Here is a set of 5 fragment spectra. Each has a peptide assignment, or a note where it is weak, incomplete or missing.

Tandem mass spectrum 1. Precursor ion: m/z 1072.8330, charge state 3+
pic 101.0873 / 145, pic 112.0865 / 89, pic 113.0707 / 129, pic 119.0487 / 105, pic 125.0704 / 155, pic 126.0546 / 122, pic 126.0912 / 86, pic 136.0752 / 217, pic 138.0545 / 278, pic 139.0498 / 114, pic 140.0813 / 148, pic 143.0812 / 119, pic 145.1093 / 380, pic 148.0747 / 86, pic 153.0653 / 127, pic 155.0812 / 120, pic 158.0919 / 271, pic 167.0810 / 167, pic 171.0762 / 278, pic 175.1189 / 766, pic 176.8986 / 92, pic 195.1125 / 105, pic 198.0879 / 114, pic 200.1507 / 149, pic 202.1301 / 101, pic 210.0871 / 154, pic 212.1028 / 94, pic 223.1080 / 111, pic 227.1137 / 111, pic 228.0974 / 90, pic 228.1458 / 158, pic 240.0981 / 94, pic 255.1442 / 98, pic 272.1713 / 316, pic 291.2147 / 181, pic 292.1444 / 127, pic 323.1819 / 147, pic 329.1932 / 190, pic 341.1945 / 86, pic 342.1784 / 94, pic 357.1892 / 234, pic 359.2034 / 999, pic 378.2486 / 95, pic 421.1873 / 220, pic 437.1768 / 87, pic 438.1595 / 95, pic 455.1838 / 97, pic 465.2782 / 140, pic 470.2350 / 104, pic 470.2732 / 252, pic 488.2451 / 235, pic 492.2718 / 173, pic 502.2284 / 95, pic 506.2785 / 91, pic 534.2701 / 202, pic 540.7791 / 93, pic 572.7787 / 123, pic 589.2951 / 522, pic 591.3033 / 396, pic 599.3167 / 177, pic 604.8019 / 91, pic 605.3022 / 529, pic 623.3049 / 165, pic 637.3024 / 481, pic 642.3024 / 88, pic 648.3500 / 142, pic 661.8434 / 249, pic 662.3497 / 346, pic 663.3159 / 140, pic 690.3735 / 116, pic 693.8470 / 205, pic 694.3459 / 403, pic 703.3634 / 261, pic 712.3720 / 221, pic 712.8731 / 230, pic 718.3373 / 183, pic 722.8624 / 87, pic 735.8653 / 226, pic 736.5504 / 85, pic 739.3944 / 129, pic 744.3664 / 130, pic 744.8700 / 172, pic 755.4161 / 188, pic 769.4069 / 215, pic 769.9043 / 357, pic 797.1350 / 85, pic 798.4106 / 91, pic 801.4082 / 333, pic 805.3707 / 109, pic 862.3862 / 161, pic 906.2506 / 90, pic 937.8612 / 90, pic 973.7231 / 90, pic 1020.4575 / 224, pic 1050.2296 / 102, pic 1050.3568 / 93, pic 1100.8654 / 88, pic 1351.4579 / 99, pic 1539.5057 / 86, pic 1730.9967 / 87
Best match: (itraq4)-M(ox)ELERPGGNEITRGGSTSYGTGSETESPR isolated at M+1 (prob. 99%)
Marked peaks: {"y1+": 175.1189, "y2+": 272.1713, "y3+": 359.2034, "y4+": 488.2451, "y5+": 589.2951, "y6+": 718.3373, "y7+": 805.3707, "y8+": 862.3862, "y10+": 1020.4575, "b1+": 292.1444, "b2+": 421.1873, "b3+": 534.2701, "b4+": 663.3159, "b9++": 572.7787, "b10++": 637.3024, "b11++": 693.8470, "b12++": 744.3664, "y1-NH3+": 158.0919, "y2-NH3+": 255.1442, "y3-H2O+": 341.1945, "y3-NH3+": 342.1784, "y4-H2O+": 470.2350, "b2-CH4SO+": 357.1892, "b3-CH4SO+": 470.2732, "b4-CH4SO+": 599.3167, "b5-CH4SO+": 755.4161, "b5-H2O+": 801.4082, "a3+": 506.2785, "int PGG": 212.1028, "imm. R-NH3": 112.0865, "imm. Y": 136.0752, "tag ion": 145.1093, "b11++ M+1": 694.3459, "b12++ M+1": 744.8700}

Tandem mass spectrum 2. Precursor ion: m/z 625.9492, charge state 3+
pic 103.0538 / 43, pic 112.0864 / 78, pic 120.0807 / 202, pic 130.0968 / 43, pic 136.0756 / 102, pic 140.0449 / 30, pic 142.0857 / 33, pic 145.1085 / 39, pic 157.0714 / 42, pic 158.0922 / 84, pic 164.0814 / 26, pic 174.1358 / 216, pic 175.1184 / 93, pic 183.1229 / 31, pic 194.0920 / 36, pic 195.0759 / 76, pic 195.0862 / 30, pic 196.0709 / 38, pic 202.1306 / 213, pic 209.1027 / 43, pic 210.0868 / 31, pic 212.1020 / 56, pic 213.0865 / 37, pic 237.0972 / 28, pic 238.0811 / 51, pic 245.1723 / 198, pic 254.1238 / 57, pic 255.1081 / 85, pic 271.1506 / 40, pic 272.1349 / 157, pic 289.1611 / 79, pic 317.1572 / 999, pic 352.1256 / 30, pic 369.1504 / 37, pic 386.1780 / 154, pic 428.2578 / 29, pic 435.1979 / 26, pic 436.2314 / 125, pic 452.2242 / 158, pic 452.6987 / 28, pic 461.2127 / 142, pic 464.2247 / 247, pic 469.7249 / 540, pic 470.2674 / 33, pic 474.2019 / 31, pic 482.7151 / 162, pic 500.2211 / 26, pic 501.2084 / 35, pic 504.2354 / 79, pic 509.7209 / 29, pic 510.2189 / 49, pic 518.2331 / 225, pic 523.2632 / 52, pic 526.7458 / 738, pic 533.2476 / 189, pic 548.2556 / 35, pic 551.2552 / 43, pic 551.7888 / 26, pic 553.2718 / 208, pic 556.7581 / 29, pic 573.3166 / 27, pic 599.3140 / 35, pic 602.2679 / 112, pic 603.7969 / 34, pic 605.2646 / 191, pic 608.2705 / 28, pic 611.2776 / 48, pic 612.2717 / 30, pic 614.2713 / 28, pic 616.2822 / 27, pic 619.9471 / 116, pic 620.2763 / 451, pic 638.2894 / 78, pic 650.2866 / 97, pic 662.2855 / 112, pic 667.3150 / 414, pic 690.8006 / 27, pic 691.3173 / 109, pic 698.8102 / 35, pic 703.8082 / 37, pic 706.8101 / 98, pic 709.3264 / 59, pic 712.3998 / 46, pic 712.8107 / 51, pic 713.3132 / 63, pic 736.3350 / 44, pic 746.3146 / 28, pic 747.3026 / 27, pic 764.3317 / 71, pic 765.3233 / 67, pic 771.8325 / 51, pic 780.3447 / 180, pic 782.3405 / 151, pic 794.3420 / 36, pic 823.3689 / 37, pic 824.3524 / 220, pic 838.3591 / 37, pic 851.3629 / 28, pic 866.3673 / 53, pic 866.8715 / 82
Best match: (itraq4)-GDFSSAN(deam)NRDNTYNR (prob. 85%); else (itraq4)-GDFSSANN(deam)RDNTYNR (prob. 15%)
The peaks do not settle the modification site.
Marked peaks (best match): {"y1+": 175.1184, "y2+": 289.1611, "y3+": 452.2242, "y4+": 553.2718, "y5+": 667.3150, "y6+": 782.3405, "y7++": 469.7249, "y8++": 526.7458, "y12++": 706.8101, "y13++": 780.3447, "b1+": 202.1306, "b2+": 317.1572, "b3+": 464.2247, "b4+": 551.2552, "b5+": 638.2894, "b6+": 709.3264, "b7+": 824.3524, "b10++": 605.2646, "b11++": 662.2855, "b12++": 712.8107, "b13++": 794.3420, "b14++": 851.3629, "y1-NH3+": 158.0922, "y2-H2O+": 271.1506, "y2-NH3+": 272.1349, "y3-NH3+": 435.1979, "y5-NH3+": 650.2866, "y6-H2O+": 764.3317, "y7-NH3++": 461.2127, "y8-NH3++": 518.2331, "y13-NH3++": 771.8325, "b4-H2O+": 533.2476, "b6-H2O+": 691.3173, "b12-H2O++": 703.8082, "a1+": 174.1358, "a3+": 436.2314, "a4+": 523.2632, "precursor-H2O+++": 619.9471, "precursor-NH3+++": 620.2763, "int N(deam)NR": 386.1780, "int NRDN": 500.2211, "imm. R-NH3": 112.0864, "imm. F": 120.0807, "imm. Y": 136.0756, "tag ion": 145.1085, "b12++ M+1": 713.3132}

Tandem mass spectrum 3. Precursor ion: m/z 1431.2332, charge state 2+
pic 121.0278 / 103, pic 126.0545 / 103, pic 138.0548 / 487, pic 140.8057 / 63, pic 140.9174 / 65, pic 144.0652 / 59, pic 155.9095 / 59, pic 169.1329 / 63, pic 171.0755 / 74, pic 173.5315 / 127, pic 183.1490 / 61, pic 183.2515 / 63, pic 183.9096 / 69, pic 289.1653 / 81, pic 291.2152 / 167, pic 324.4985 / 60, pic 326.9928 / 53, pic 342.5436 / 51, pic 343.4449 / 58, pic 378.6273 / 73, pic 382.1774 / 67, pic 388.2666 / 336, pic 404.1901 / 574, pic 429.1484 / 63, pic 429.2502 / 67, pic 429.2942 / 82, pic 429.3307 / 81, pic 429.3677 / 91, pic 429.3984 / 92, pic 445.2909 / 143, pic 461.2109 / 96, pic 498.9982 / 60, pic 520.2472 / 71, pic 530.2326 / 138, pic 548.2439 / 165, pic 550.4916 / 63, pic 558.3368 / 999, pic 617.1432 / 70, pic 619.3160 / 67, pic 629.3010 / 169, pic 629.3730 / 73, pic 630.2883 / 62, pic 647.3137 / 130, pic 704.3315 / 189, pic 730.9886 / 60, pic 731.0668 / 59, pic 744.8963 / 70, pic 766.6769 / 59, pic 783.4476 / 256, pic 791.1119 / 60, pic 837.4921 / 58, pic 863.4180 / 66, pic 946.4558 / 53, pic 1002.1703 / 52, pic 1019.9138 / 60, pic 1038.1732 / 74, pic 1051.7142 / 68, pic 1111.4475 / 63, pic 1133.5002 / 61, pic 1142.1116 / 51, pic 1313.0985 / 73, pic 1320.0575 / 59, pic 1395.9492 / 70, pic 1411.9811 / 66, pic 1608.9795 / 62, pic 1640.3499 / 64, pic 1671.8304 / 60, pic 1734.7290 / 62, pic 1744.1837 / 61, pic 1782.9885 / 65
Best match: (itraq4)-GSDGSVGPVGPAGPIGSAGPP(ox)GFPGAP(ox)GPK(itraq4) (prob. 30%); else something unlisted (prob. 70%)
Marked peaks: {"y1+": 291.2152, "y2+": 388.2666, "y3+": 445.2909, "y4+": 558.3368, "y5+": 629.3730, "y7+": 783.4476, "b2+": 289.1653, "b3+": 404.1901, "b4+": 461.2109, "b5+": 548.2439, "b6+": 647.3137, "b7+": 704.3315, "b5-H2O+": 530.2326, "b6-H2O+": 629.3010, "a5+": 520.2472, "a6+": 619.3160, "int P(ox)G": 171.0755}

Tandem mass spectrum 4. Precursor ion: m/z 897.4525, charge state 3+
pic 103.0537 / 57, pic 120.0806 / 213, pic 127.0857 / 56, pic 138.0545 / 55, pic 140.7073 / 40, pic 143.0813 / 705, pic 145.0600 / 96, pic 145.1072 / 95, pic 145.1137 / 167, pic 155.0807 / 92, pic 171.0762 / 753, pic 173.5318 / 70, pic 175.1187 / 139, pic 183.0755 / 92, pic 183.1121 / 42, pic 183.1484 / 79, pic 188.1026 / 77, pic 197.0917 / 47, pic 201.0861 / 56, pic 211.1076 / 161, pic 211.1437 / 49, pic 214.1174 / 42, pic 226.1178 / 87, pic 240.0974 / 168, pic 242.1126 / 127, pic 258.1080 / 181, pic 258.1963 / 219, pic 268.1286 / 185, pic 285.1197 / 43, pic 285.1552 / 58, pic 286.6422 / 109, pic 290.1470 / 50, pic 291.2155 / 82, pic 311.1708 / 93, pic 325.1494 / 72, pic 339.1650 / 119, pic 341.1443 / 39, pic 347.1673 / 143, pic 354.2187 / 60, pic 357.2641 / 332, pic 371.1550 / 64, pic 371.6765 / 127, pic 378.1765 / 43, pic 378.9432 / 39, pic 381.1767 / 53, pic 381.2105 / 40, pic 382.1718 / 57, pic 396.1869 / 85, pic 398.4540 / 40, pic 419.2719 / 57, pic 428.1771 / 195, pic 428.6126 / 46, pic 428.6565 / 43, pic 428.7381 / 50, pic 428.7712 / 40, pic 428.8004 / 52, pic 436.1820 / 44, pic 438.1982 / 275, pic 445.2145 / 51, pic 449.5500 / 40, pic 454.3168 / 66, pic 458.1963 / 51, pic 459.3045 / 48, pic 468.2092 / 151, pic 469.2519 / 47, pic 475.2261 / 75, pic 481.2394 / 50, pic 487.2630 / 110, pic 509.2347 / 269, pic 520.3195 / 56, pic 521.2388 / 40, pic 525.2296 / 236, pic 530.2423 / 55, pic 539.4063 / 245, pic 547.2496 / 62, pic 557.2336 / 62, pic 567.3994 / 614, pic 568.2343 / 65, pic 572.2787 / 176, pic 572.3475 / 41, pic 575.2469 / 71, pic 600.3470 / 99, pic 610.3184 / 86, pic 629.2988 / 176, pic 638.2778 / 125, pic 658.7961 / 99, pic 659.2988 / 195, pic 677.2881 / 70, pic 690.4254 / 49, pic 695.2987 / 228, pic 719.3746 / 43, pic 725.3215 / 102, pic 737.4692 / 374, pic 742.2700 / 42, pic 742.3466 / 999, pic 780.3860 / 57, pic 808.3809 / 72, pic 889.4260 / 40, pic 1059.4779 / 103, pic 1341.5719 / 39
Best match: (itraq4)-IVPLP(ox)GPP(ox)GAEGLP(ox)GSP(ox)GFP(ox)GPQGDR (prob. 70%); else something unlisted (prob. 30%)
Marked peaks: {"y1+": 175.1187, "y2+": 290.1470, "y3+": 347.1673, "y4+": 475.2261, "y5+": 572.2787, "y5++": 286.6422, "y6+": 629.2988, "y7+": 742.3466, "y7++": 371.6765, "y8+": 889.4260, "y8++": 445.2145, "y10+": 1059.4779, "y10++": 530.2423, "y13++": 658.7961, "y16++": 808.3809, "b1+": 258.1963, "b2+": 357.2641, "b3+": 454.3168, "b4+": 567.3994, "b6+": 737.4692, "y4-NH3+": 458.1963, "y7-NH3+": 725.3215, "y10-H2O++": 521.2388, "a4+": 539.4063, "int GAE-H2O": 240.0974, "int P(ox)GA": 242.1126, "int GAE": 258.1080, "int P(ox)GP": 268.1286, "int GPP(ox)G": 325.1494, "int PP(ox)GA": 339.1650, "int P(ox)GAE": 371.1550, "int P(ox)GPP(ox)": 381.1767, "int PLP(ox)G": 381.2105, "int P(ox)GPQ": 396.1869, "int P(ox)GAEG": 428.1771, "int P(ox)GPP(ox)G": 438.1982, "int PP(ox)GAE": 468.2092, "int P(ox)GPP(ox)GA": 509.2347, "int PP(ox)GAEG": 525.2296, "int P(ox)GPQGD": 568.2343, "int P(ox)GSP(ox)GF": 575.2469, "imm. F": 120.0806}

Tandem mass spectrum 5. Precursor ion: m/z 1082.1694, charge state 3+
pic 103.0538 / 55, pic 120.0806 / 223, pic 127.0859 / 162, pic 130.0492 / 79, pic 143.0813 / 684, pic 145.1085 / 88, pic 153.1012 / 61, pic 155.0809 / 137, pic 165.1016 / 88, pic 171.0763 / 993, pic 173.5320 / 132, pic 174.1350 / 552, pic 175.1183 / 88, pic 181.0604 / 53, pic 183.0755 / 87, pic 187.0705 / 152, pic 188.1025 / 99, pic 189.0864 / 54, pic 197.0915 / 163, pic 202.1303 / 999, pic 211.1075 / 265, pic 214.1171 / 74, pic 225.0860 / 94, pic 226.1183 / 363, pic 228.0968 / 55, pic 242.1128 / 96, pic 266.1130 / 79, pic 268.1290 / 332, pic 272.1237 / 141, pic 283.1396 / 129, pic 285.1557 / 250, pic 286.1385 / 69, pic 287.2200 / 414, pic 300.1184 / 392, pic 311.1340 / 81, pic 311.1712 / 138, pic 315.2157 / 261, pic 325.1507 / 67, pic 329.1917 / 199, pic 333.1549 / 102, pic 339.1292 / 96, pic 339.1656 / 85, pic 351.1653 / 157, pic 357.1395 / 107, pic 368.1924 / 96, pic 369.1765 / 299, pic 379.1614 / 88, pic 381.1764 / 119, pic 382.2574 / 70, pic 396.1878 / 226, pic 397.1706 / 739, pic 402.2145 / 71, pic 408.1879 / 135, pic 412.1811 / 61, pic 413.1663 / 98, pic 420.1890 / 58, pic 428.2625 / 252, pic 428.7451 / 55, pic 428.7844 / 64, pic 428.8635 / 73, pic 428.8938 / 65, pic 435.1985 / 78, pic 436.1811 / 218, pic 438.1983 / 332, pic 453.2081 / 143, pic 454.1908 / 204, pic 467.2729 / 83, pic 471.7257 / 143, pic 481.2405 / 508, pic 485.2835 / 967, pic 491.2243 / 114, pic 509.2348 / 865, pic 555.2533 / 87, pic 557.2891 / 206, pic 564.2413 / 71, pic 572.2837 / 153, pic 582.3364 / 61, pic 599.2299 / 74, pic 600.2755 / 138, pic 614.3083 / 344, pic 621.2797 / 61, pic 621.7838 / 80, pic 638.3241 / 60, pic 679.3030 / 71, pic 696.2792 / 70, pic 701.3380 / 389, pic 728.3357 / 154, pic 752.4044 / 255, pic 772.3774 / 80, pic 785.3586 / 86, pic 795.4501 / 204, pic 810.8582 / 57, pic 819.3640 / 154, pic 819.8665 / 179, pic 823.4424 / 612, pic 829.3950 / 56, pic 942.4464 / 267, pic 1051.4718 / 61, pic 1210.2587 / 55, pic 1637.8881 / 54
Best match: (itraq4)-GLP(ox)GPP(ox)GAP(ox)GPQGFQGPP(ox)GEP(ox)GEP(ox)GASGPMGPR (prob. 70%); else something unlisted (prob. 30%)
Marked peaks: {"y1+": 175.1183, "y3+": 329.1917, "y3++": 165.1016, "y5+": 557.2891, "y6+": 614.3083, "y7+": 701.3380, "y8+": 772.3774, "y9+": 829.3950, "y10+": 942.4464, "y10++": 471.7257, "y13++": 621.2797, "y17++": 819.3640, "b1+": 202.1303, "b2+": 315.2157, "b3+": 428.2625, "b4+": 485.2835, "b5+": 582.3364, "b7+": 752.4044, "b8+": 823.4424, "y17-NH3++": 810.8582, "b4-H2O+": 467.2729, "a1+": 174.1350, "a2+": 287.2200, "a8+": 795.4501, "int P(ox)GA": 242.1128, "int P(ox)GP": 268.1290, "int GPQ": 283.1396, "int P(ox)GE": 300.1184, "int GPP(ox)G": 325.1507, "int QGF": 333.1549, "int PP(ox)GA": 339.1656, "int GEP(ox)G": 357.1395, "int P(ox)GPP(ox)": 381.1764, "int P(ox)GPQ": 396.1878, "int PP(ox)GE": 397.1706, "int P(ox)GAP(ox)G": 412.1811, "int P(ox)GEP(ox)": 413.1663, "int P(ox)GPP(ox)G": 438.1983, "int P(ox)GPQG": 453.2081, "int P(ox)GPP(ox)GA": 509.2348, "int P(ox)GEP(ox)GE": 599.2299, "int P(ox)GPQGF": 600.2755, "imm. F": 120.0806, "tag ion": 145.1085, "y13++ M+1": 621.7838, "y17++ M+1": 819.8665}

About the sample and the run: The sample under study is from Homo sapiens. Digested with trypsin. Instrument: LTQ Orbitrap, HCD.